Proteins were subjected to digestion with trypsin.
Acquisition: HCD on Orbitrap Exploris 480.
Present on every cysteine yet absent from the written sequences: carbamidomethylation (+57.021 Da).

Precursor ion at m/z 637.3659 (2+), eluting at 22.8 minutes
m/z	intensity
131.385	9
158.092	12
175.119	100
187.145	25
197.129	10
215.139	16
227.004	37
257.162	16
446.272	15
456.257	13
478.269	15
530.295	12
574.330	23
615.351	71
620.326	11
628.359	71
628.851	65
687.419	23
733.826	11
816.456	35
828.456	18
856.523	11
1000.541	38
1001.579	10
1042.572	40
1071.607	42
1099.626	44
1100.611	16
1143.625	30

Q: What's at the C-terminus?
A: Arginine, R.

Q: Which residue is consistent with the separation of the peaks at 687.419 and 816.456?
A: The gap equals 129.037 and corresponds to glutamate (E), which has a residue mass of 129.043.

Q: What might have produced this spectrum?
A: ITSREIQTAVR
Match confidence: confident
Also possible: n/a

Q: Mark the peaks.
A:
m/z 175.119: y1
m/z 446.272: y4
m/z 574.330: y5
m/z 687.419: y6
m/z 816.456: y7
m/z 530.295: y9 2+
m/z 215.139: b2
m/z 828.456: b7
m/z 1000.541: b9
m/z 158.092: y1-NH3
m/z 257.162: y2-NH3
m/z 478.269: y8-NH3 2+
m/z 1042.572: y9-NH3
m/z 197.129: b2-H2O
m/z 187.145: a2
m/z 628.359: p-H2O 2+
m/z 628.851: p-NH3 2+

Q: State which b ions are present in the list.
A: b2, b7 and b9.

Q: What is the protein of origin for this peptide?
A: Histone H2B type 1-D (H2BC5, P58876), residues 90 to 100 (other genes whose proteins hold it: 12).

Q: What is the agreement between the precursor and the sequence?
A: The theoretical m/z is 637.3648, which gives an error of +1.8 ppm.